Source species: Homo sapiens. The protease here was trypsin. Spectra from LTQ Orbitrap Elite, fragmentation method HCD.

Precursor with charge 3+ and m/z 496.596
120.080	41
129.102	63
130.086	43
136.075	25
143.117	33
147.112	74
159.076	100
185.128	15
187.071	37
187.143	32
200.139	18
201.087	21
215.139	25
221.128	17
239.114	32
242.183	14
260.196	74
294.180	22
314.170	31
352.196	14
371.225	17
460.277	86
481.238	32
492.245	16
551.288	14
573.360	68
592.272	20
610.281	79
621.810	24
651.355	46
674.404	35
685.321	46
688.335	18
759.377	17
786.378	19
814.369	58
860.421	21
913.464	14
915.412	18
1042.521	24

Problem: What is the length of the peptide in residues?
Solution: 13 amino acid residues.

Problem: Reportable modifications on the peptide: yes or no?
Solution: No reportable modification.

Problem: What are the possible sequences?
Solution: DALRDNETLAELK
Confidence: 99%

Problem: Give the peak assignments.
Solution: y1+ (147.112) | y2+ (260.196) | y4+ (460.277) | y5+ (573.360) | y6+ (674.404) | y11++ (651.355) | b2+ (187.071) | b6+ (685.321) | b7+ (814.369) | b8+ (915.412) | y1-H2O+ (129.102) | y1-NH3+ (130.086) | y3-H2O+ (371.225) | a2+ (159.076) | int(AL) (185.128) | int(TL-CO) (187.143) | int(AE) (201.087) | int(TL) (215.139) | int(LAE) (314.170)

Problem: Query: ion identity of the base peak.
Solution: For m/z 159.076, the assignment is a2+: the first 2 residues (DA), charge 1+, minus CO.

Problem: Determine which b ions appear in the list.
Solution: b2, b6, b7 and b8.